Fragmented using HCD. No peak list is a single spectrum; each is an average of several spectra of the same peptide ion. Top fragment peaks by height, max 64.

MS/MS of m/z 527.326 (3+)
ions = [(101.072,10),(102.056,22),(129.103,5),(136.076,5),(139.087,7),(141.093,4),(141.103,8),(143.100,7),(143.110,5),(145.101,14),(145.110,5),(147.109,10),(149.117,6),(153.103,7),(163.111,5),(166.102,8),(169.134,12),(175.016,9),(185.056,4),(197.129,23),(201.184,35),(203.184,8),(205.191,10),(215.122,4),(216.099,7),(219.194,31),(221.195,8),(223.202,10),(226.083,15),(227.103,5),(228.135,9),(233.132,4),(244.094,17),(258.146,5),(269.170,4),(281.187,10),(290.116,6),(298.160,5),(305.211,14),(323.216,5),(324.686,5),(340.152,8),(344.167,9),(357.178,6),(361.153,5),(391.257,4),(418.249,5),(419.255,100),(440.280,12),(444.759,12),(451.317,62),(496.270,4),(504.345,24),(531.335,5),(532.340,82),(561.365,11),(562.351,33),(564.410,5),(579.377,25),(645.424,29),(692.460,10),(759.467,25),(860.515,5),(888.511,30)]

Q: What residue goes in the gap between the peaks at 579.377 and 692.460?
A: Difference 113.083, in line with leucine or isoleucine (L/I) (residue mass 113.084).

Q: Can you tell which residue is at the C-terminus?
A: Lysine (K)

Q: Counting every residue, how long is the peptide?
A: Its length is 8 residues.

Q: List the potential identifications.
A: (itraq8)-NILNELQK(itraq8) - 99%

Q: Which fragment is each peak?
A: [(101.072, "Q immonium"), (102.056, "E immonium"), (216.099, "internal NE-CO"), (226.083, "internal NE-H2O"), (228.135, "internal LN"), (244.094, "internal NE"), (305.211, "tag ion"), (357.178, "internal LNE"), (391.257, "a1"), (419.255, "b1"), (451.317, "y1"), (504.345, "a2"), (532.340, "b2"), (561.365, "y2-H2O"), (562.351, "y2-NH3"), (579.377, "y2"), (645.424, "b3"), (692.460, "y3"), (759.467, "b4"), (860.515, "a5"), (888.511, "b5")]

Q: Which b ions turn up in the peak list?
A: b1, b2, b3, b4 and b5.

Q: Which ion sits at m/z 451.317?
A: The peak at m/z 451.317 is y1: the last residue (K), charge 1+.

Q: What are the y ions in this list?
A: y1, y2 and y3.

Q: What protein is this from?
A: Leucine-responsive regulatory protein (lrp, P0ACJ0), residues 18 to 25.